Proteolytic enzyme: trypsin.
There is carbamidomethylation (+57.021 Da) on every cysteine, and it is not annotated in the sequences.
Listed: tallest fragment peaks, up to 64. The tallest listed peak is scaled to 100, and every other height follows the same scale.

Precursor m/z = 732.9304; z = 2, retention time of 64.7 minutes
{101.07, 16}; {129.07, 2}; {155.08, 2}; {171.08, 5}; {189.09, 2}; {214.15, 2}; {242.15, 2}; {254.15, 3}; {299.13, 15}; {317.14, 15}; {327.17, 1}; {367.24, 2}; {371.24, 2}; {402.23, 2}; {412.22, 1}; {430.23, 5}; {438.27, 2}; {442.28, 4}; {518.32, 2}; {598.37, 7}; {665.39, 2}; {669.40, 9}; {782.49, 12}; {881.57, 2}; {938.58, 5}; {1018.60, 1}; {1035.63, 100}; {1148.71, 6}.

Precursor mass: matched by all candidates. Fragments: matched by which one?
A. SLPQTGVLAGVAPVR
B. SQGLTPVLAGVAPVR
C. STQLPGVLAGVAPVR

C.

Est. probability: 0.99
Identified fragments:
101.07	imm Q
129.07	internal AG
155.08	internal PG
171.08	b2-H2O
189.09	b2
214.15	internal QL-CO
242.15	internal QL
254.15	internal PGV
299.13	b3-H2O
317.14	b3
367.24	internal LPGV
371.24	y3
402.23	a4
412.22	b4-H2O
430.23	b4
438.27	internal PGVLA
442.28	y4
518.32	y11(2+)
598.37	y6
669.40	y7
782.49	y8
938.58	y10
1018.60	y11-NH3
1035.63	y11
1148.71	y12